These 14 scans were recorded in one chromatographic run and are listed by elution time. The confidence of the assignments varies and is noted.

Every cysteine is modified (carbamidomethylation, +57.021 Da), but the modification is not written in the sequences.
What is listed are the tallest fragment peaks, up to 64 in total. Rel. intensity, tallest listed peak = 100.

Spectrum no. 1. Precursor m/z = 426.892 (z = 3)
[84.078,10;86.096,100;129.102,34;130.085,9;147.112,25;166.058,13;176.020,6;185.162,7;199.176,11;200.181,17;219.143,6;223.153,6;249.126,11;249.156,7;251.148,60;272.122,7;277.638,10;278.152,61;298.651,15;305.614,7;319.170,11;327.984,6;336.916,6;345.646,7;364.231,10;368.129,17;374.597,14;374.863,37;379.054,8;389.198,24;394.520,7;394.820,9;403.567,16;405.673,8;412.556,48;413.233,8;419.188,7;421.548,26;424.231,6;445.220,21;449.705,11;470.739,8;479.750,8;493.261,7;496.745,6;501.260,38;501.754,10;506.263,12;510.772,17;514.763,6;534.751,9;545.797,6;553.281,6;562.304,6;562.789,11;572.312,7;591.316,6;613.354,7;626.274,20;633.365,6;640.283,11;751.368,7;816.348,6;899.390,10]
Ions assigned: nothing assigned
Possible identities: no confident match

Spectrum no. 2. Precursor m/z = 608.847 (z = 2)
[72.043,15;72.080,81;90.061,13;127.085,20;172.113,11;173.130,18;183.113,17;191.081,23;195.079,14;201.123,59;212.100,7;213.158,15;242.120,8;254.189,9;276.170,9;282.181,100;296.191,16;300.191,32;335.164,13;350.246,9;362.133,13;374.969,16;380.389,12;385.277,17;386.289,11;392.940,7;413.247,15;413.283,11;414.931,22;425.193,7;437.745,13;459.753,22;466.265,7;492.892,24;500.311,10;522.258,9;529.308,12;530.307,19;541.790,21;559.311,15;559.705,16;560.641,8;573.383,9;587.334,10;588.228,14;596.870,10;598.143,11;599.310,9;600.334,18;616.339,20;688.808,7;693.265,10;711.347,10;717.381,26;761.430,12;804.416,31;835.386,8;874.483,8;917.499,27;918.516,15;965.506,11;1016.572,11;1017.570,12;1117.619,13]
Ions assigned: 529.308 (y4), 616.339 (y5), 717.381 (y6), 804.416 (y7), 917.499 (y8), 1016.572 (y9), 1117.619 (y10), 559.311 (y10 2+), 201.123 (b2), 300.191 (b3), 500.311 (b5), 599.310 (y5-NH3), 183.113 (b2-H2O), 282.181 (b3-H2O), 173.130 (a2), 600.334 (precursor-NH3 2+), 212.100 (int PN), 213.158 (int VI), 72.080 (V immonium), 1017.570 (y9 isotope)
Possible identities: {"VTVISTSPNKK(carb)": "50%", "VTVISTSPNK(carb)K": "40%"}
These differ only in where the modification sits.

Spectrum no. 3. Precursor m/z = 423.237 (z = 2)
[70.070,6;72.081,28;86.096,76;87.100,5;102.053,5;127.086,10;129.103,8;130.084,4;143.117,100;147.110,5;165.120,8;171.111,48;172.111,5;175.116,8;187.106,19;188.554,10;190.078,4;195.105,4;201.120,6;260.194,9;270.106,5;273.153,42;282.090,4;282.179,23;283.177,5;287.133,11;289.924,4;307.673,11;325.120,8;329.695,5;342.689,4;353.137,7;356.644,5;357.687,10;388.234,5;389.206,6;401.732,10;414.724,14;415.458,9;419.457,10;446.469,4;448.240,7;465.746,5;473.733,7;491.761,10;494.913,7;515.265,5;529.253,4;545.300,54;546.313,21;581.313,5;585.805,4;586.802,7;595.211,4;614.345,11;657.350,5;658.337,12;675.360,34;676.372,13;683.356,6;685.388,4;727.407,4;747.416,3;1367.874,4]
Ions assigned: nothing assigned
Possible identities: none found

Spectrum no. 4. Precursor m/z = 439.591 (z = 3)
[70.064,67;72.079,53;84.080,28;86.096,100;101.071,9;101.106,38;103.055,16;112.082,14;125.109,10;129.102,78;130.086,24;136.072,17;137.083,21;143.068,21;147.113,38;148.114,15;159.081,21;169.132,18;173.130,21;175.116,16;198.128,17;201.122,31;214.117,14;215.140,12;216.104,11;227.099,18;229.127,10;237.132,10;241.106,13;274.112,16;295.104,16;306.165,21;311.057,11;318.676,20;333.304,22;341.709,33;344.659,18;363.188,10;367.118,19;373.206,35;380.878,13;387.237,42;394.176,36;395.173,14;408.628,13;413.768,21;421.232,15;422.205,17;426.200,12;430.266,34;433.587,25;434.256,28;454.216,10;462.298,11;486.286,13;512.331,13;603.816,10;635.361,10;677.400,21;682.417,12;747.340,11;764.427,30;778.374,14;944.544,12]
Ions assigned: 147.113 (y1), 373.206 (y3), 486.286 (y4), 682.417 (y6), 341.709 (y6 2+), 462.298 (y8 2+), 295.104 (b2), 394.176 (b3), 635.361 (b5), 944.544 (b8), 129.102 (y1-H2O), 130.086 (y1-NH3), 433.587 (precursor-H2O 3+), 70.064 (P immonium), 72.079 (V immonium), 84.080 (K-NH3 immonium), 86.096 (L/I immonium), 101.106 (K immonium)
Possible identities: {"(fo)-EHVIKPVIPEK": "85%"}
Modifications: formylation on the N-terminus
Calculated mass: 1315.7500 Da
Backbone bonds with an ion: 6 of 10
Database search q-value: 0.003

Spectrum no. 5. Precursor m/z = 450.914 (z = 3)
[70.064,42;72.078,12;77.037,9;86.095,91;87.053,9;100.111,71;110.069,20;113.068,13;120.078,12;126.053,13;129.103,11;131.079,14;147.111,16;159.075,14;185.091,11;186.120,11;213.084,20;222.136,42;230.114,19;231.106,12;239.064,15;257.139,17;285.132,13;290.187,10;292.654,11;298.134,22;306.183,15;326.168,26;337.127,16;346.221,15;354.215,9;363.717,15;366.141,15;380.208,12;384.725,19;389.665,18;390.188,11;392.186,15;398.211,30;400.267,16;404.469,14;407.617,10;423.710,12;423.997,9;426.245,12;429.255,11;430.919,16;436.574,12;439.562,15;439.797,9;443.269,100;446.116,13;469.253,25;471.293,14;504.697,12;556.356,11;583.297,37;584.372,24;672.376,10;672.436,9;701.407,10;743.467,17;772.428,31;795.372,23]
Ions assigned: 346.221 (y2), 443.269 (y3), 222.136 (y3 2+), 556.356 (y4), 384.725 (y6 2+), 285.132 (b2), 398.211 (b3), 469.253 (b4), 583.297 (b5), 795.372 (b7), 426.245 (y3-NH3), 380.208 (b3-H2O), 257.139 (a2), 185.091 (int PD-CO), 213.084 (int PD), 326.168 (int PDL), 70.064 (P immonium), 86.095 (L/I immonium), 87.053 (N immonium), 110.069 (H immonium), 120.078 (F immonium)
Possible identities: {"HFLANPDLPK(carb)R": "90%"}
Modifications: carbamylation on K10
Calculated mass: 1349.7204 Da
Backbone bonds with an ion: 7 of 10
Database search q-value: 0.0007

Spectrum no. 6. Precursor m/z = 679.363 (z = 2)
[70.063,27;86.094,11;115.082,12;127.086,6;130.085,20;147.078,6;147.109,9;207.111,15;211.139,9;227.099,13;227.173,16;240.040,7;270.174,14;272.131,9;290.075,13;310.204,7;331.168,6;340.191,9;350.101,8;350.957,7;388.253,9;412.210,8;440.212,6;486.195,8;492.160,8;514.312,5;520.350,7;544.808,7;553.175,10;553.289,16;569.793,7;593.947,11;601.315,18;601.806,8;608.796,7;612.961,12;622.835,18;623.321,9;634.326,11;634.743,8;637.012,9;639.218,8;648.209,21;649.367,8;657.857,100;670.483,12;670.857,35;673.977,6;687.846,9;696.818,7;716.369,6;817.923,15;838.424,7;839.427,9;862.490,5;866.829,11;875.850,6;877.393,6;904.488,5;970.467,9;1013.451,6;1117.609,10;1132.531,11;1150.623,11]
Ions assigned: 388.253 (y3), 634.326 (y5), 904.488 (y7), 340.191 (b3), 553.289 (b5), 970.467 (b8), 130.085 (y1-NH3), 838.424 (b7-NH3), 670.857 (precursor-NH3 2+), 440.212 (int PENV), 70.063 (P immonium), 86.094 (L/I immonium)
Possible identities: {"LPENVK(carb)MDQIK": "35%", "(carb)-LPENVKMDQIK": "5%"}
These differ only in where the modification sits.

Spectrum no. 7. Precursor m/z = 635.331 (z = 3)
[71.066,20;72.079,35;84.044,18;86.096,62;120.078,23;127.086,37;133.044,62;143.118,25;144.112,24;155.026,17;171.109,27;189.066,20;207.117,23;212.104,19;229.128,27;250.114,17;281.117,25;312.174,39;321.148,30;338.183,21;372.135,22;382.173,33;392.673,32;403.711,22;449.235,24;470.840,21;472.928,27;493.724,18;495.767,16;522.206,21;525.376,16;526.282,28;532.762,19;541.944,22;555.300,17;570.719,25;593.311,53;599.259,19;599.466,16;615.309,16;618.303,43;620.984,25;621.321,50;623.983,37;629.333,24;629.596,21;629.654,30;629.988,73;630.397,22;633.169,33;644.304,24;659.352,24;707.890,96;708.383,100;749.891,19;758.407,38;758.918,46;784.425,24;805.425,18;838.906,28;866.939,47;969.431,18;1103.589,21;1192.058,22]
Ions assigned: 312.174 (y2), 449.235 (y3), 805.425 (y6), 659.352 (y11 2+), 707.890 (y12 2+), 758.407 (y13 2+), 866.939 (y15 2+), 229.128 (b2), 749.891 (y13-NH3 2+), 212.104 (b2-NH3), 372.135 (b3-NH3), 392.673 (b7-H2O 2+), 969.431 (b9-NH3), 144.112 (a1), 629.333 (precursor-H2O 3+), 629.654 (precursor-NH3 3+), 72.079 (V immonium), 84.044 (Q-NH3 immonium), 86.096 (L/I immonium), 133.044 (C(cam) immonium)
Possible identities: {"K(carb)GCTPSQLALAWVHHR": "90%"}
Modifications: carbamylation on K1
Calculated mass: 1902.9635 Da
Backbone bonds with an ion: 8 of 15

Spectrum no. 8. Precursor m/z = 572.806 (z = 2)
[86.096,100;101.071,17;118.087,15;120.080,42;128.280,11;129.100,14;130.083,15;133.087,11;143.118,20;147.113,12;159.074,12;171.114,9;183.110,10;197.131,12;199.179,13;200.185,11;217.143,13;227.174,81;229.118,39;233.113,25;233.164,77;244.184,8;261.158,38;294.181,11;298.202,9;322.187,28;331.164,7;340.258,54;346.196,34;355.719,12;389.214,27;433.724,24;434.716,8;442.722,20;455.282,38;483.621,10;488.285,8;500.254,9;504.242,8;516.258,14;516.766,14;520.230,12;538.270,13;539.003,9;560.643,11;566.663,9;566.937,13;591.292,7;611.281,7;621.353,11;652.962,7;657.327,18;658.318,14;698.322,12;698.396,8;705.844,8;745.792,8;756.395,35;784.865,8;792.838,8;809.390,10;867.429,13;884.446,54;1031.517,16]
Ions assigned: 147.113 (y1), 261.158 (y2), 389.214 (y4), 504.242 (y5), 1031.517 (y9), 516.258 (y9 2+), 227.174 (b2), 756.395 (b6), 884.446 (b8), 129.100 (y1-H2O), 130.083 (y1-NH3), 657.327 (y6-H2O), 658.318 (y6-NH3), 867.429 (b8-NH3), 433.724 (b8-H2O 2+), 199.179 (a2), 86.096 (L/I immonium)
Possible identities: {"LIGWK(carb)DGANK": "75%"}

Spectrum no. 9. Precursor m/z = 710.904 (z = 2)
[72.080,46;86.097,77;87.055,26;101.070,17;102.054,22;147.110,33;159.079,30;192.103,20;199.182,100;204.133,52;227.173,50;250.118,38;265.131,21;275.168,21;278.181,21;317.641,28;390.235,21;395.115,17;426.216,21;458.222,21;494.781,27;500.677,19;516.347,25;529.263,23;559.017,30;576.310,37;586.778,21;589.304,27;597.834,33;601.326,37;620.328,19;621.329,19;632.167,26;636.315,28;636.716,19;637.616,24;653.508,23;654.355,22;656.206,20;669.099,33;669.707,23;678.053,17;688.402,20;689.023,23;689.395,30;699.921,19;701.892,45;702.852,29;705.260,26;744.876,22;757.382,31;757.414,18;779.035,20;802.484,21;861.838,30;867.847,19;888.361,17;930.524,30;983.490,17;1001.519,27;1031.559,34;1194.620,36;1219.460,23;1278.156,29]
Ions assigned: 147.110 (y1), 204.133 (y2), 275.168 (y3), 688.402 (y6), 930.524 (y8), 1031.559 (y9), 1194.620 (y10), 654.355 (y11 2+), 227.173 (b2), 390.235 (b3), 620.328 (b5), 589.304 (y10-NH3 2+), 199.182 (a2), 701.892 (precursor-H2O 2+), 86.097 (L/I immonium), 102.054 (E immonium)
Possible identities: {"ILYTELEK(carb)LAGK": "80%"}

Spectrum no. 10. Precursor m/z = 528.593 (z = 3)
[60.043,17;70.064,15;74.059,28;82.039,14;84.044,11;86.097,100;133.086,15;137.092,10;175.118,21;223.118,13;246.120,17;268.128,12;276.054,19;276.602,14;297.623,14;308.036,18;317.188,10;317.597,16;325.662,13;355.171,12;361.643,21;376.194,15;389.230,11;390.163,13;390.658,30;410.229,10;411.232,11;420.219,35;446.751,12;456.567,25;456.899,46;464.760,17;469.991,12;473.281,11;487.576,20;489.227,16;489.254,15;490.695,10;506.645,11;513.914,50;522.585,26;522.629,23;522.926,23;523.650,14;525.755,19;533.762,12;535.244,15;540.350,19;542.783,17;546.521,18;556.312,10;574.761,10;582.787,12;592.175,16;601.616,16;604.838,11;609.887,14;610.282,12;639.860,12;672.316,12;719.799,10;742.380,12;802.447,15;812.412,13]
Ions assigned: nothing assigned
Possible identities: unidentified

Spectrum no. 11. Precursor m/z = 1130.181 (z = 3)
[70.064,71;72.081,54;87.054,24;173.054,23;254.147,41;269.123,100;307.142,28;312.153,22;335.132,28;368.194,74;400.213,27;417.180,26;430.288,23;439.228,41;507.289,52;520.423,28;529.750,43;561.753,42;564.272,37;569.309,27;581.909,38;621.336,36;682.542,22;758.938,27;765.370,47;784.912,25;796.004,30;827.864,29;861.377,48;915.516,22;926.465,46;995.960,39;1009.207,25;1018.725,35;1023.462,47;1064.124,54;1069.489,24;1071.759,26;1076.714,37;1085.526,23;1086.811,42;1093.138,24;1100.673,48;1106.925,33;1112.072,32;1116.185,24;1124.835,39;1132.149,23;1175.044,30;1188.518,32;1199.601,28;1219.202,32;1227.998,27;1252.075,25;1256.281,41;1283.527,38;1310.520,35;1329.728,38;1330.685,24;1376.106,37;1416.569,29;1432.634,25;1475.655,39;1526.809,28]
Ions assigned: nothing assigned
Possible identities: unknown

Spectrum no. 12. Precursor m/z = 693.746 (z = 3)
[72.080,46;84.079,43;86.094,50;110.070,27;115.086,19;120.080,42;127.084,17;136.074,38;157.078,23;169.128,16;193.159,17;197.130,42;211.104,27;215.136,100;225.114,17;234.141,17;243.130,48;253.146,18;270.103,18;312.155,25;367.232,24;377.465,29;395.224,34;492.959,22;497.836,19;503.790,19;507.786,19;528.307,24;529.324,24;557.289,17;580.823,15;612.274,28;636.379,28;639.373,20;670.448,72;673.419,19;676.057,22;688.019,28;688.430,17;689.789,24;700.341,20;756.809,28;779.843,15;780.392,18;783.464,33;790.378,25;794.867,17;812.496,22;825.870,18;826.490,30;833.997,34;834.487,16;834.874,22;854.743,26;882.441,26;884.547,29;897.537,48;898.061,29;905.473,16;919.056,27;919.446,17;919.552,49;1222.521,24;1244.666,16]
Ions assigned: 234.141 (y2), 670.448 (y6), 884.547 (y8), 783.464 (y13 2+), 833.997 (y14 2+), 919.056 (y16 2+), 243.130 (b2), 395.224 (b4-H2O), 780.392 (b7-H2O), 503.790 (b9-H2O 2+), 215.136 (a2), 312.155 (int DVP), 72.080 (V immonium), 86.094 (L/I immonium), 110.070 (H immonium), 120.080 (F immonium), 919.552 (y16 2+ isotope)
Possible identities: {"EIGLTFHLLK(carb)DVPLLISK": "35%"}

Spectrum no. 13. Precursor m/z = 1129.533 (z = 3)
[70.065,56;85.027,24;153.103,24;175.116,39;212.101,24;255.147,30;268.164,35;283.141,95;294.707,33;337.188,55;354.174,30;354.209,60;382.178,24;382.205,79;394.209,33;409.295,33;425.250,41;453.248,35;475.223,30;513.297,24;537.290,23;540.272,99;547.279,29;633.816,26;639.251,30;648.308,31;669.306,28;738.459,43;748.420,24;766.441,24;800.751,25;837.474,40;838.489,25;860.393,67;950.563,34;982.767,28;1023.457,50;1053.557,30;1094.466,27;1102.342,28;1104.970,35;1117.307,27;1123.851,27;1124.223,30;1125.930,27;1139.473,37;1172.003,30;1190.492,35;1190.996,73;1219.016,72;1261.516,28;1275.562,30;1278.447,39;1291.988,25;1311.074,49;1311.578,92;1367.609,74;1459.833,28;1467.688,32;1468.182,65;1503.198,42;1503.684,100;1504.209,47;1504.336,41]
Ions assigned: 175.116 (y1), 648.308 (y4), 382.178 (y5 2+), 860.393 (y6), 1023.457 (y7), 669.306 (y10 2+), 1190.492 (y19 2+), 1219.016 (y20 2+), 1275.562 (y21 2+), 1311.074 (y22 2+), 1367.609 (y23 2+), 1467.688 (y25 2+), 1503.198 (y26 2+), 212.101 (b3), 283.141 (b4), 382.205 (b5), 453.248 (b6), 540.272 (b7), 766.441 (b9), 837.474 (b10), 950.563 (b11), 748.420 (b9-H2O), 255.147 (a4), 425.250 (a6), 1123.851 (precursor-NH3 3+), 268.164 (int PAV), 70.065 (P immonium), 1190.996 (y19 2+ isotope), 1311.578 (y22 2+ isotope), 1468.182 (y25 2+ isotope)
Possible identities: {"GGPAVASILAIGTANPDNFFNQADYPDYYFR + a sodium ion in place of a proton (+21.982 Da) (site open)": "90%"}

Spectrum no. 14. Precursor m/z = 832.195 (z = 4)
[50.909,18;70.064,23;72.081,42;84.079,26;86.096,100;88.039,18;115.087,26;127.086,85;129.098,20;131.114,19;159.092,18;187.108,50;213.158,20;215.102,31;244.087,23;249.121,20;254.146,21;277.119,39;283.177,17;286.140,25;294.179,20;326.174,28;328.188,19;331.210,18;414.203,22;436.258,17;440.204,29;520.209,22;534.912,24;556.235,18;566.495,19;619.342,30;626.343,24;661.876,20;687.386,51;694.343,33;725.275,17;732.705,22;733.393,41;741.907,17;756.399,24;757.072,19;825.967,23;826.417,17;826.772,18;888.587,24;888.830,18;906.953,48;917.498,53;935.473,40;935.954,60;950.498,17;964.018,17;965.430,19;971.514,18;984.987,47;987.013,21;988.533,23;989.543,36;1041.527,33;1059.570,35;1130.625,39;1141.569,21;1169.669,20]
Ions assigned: nothing assigned
Possible identities: no reliable match

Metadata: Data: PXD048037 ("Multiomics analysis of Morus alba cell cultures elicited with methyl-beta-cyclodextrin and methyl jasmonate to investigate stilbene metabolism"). The sample was sourced from Morus alba. Experimental condition: material: suspension culture cells; extract: total protein, phenol extraction, tryptic digest. Digestion: trypsin. Fragmentation was carried out by CID, with 6550 iFunnel Q-TOF LC/MS as the instrument.